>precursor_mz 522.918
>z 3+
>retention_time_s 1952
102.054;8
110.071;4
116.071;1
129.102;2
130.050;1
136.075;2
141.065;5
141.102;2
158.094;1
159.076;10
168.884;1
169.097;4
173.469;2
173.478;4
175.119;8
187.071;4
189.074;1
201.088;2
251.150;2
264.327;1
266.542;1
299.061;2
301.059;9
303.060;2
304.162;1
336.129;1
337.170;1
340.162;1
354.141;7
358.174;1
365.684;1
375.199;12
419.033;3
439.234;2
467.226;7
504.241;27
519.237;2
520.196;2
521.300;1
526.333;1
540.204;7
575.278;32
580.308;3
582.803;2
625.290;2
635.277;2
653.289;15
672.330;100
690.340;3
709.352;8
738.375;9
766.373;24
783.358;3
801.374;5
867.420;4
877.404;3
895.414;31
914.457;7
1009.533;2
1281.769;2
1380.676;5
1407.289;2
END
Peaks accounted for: 102.054: imm. E | 110.071: imm. H | 141.102: internal-PA-CO | 158.094: y1-NH3 | 159.076: a2 | 169.097: internal-PA | 175.119: y1 | 187.071: b2 | 201.088: internal-AE | 251.150: internal-HL | 304.162: y2 | 336.129: internal-SEH-H2O | 354.141: internal-SEH | 358.174: y3-NH3 | 375.199: y3 | 467.226: internal-SEHL | 504.241: y4 | 540.204: b5 | 575.278: y5 | 582.803: y10^2+ | 625.290: a6 | 635.277: b6-H2O | 653.289: b6 | 672.330: y6 | 738.375: a7 | 766.373: b7 | 783.358: y7-H2O | 801.374: y7 | 867.420: a8 | 877.404: b8-H2O | 895.414: b8 | 914.457: y8 | 1009.533: y9-H2O | 1380.676: y12
Shortlist:
* GESEHLLEPAEAER	0.99
Calculated mass: 1565.7322 Da
Matched intensity: 84%
Cleavages seen: 11 of 13
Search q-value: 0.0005
Protein: Tumor necrosis factor receptor superfamily member 10B (TNFRSF10B, O14763)
Species: Homo sapiens

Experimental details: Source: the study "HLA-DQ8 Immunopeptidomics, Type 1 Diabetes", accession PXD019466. The sample comes from Homo sapiens. Conditions of this sample: material: B lymphoblastoid cells (EBV-transformed), HLA-DQ8 immunopurified peptides; extract: anti-HLA-DQ immunoaffinity, acid elution. No digest: the peptides were measured without adding a protease. Instrument for these spectra: Orbitrap Fusion.